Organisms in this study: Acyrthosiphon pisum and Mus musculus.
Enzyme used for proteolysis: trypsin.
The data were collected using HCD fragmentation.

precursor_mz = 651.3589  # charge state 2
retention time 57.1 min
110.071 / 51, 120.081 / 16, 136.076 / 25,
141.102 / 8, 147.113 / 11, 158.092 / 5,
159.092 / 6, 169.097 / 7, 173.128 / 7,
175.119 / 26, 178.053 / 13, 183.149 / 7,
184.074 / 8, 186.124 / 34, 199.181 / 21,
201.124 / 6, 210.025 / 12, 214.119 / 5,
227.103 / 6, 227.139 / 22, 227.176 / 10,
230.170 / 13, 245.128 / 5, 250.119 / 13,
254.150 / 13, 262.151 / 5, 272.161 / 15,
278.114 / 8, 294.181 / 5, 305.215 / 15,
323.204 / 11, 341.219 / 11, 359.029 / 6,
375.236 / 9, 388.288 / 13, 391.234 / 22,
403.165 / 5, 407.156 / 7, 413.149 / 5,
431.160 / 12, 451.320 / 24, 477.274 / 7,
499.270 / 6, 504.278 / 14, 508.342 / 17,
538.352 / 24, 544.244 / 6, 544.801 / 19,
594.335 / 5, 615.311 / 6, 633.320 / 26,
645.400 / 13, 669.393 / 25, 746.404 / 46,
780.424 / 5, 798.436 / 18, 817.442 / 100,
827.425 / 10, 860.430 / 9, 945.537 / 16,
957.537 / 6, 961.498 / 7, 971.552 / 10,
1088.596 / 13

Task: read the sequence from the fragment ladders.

The precursor, m/z 651.3589 with charge state 2+, has neutral mass 1300.703 Da.

The y series is read from the C-terminus and starts from water plus a proton (19.018):
y1 451.320: +432.302 = K(+304.21)
y2 538.352: +87.032 = S
y3 669.393: +131.041 = M
y4 798.436: +129.043 = E
y5 961.498: +163.062 = Y
Last y ion to whole peptide (MH+): 340.21 = a gap, not read here

b ions in order from the N-terminus, measured from a proton (1.007):
b2 227.176: +226.169 = maybe L/I + L/I
b3 341.219: +114.043 = N
b4 504.278: +163.059 = Y
b5 633.320: +129.042 = E
Step from the last b ion to MH+ less water: 650.38 = a gap, not read here

Sequence with mass gaps: (226.169 Da)NYEMSK(tmtpro).

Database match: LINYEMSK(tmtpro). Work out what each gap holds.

- LI: calculated 226.168, observed 226.169
Total: 1300.702 Da calculated, 1300.703 Da from the precursor.

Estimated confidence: confident
Explained peaks:
ion	m/z
y1	451.32
y2	538.35
y3	669.39
y4	798.44
y5	961.50
b2	227.18
b3	341.22
b4	504.28
b5	633.32
y4-18	780.42
b3-18	323.20
b5-18	615.31
a2	199.18
int NYE	407.16
immonium Y	136.08
whole tag	305.22